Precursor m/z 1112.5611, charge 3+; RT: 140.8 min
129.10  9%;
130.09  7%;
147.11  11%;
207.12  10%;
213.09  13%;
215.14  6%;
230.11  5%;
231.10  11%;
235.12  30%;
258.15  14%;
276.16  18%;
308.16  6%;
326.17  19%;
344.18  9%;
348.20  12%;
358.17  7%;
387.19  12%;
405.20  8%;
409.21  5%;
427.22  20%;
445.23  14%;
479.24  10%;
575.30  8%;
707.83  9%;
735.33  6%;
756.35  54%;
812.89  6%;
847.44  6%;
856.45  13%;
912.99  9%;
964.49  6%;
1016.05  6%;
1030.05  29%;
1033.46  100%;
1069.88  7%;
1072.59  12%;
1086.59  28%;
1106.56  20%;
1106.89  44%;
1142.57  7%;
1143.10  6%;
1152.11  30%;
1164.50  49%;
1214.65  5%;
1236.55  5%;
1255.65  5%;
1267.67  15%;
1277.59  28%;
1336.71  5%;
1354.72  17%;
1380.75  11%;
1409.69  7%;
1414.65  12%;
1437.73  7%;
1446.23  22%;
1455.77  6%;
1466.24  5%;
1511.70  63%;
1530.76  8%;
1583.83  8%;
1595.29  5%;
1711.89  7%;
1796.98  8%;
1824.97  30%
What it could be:
- ETLTPSELRDLVTQQLPHLMPSNC(+57.02)GLEEK (very high)
Modified residues: carbamidomethylation on C24; Chemical formula: C142H235N39O49S2; Monoisotopic mass: 3334.6537 Da; Mass error: +2.3 ppm; Intensity explained: 91%; Backbone bonds with an ion: 20 of 28; From protein: Protein S100-A14 (S100A14, Q9HCY8)
Labelled peaks: 129.10 = y1-H2O, 130.09 = y1-NH3, 147.11 = y1, 207.12 = internal PH-CO, 213.09 = b2-H2O, 215.14 = internal TL, 230.11 = internal TQ, 231.10 = b2, 235.12 = internal PH, 258.15 = y2-H2O, 276.16 = y2, 326.17 = b3-H2O, 344.18 = b3, 348.20 = internal LPH, 358.17 = internal TQQ, 387.19 = y3-H2O, 405.20 = y3, 427.22 = b4-H2O, 445.23 = b4, 479.24 = internal PHLM, 575.30 = y5, 707.83 = y12^2, 735.33 = y6, 756.35 = y13^2, 812.89 = y14^2, 847.44 = b15-H2O^2, 856.45 = b15^2, 912.99 = b16^2, 1030.05 = b18^2, 1033.46 = y9, 1086.59 = b19^2, 1106.56 = p-H2O^3, 1106.89 = p-NH3^3, 1142.57 = b10, 1143.10 = b20-H2O^2, 1152.11 = b20^2, 1164.50 = y10, 1255.65 = b11, 1277.59 = y11, 1336.71 = b12-H2O, 1354.72 = b12, 1409.69 = b25^2, 1414.65 = y12, 1446.23 = y25^2, 1455.77 = b13, 1466.24 = b26^2, 1511.70 = y13, 1530.76 = b27^2, 1583.83 = b14, 1595.29 = b28^2, 1711.89 = b15, 1796.98 = a16, 1824.97 = b16

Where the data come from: Organism: Homo sapiens. The peptides come from proteins digested with trypsin. Which fragmentation method? HCD.